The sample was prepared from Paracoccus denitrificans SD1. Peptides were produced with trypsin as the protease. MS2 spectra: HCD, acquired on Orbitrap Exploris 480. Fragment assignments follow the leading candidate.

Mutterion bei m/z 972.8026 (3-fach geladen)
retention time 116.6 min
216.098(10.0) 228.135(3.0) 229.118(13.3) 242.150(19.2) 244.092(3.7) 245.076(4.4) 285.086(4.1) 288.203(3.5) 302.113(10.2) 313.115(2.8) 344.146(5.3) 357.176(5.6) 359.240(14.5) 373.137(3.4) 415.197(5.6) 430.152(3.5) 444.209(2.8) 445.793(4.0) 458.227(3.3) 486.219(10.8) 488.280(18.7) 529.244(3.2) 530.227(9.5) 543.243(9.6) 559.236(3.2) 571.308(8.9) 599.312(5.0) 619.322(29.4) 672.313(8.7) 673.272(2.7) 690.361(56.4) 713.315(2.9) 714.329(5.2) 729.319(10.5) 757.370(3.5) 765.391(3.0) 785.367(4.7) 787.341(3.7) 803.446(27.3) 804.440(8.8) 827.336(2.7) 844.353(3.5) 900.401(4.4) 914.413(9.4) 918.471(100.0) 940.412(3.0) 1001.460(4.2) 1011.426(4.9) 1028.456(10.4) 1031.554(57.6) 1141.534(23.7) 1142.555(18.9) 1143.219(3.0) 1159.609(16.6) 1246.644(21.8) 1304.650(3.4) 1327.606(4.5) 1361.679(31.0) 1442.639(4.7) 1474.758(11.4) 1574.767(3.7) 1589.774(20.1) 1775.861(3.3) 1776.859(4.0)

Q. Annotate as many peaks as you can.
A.
* 288.203 = y2
* 359.240 = y3
* 488.280 = y4
* 619.322 = y5
* 690.361 = y6
* 803.446 = y7
* 918.471 = y8
* 1031.554 = y9
* 1159.609 = y10
* 1246.644 = y11
* 1361.679 = y12
* 1474.758 = y13
* 1589.774 = y14
* 1775.861 = y15
* 242.150 = b2
* 357.176 = b3
* 486.219 = b4
* 714.329 = b6
* 785.367 = b7
* 914.413 = b8
* 1028.456 = b9
* 1141.534 = b10
* 1327.606 = b11
* 1442.639 = b12
* 571.308 = y10-18^2
* 1011.426 = b9-17
* 458.227 = a4
* 757.370 = a7
* 216.098 = internal-SQ
* 228.135 = internal-NL
* 229.118 = internal-ID
* 244.092 = internal-QD
* 245.076 = internal-DE
* 302.113 = internal-WD
* 344.146 = internal-DLD
* 373.137 = internal-QDE
* 415.197 = internal-LWD
* 444.209 = internal-LDSQ
* 530.227 = internal-WDLD
* 1776.859 = y15 isotope

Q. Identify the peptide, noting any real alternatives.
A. LQDEIDAENLWDLDSQIDIAMEALR
How sure: 99%
Close rivals: n/a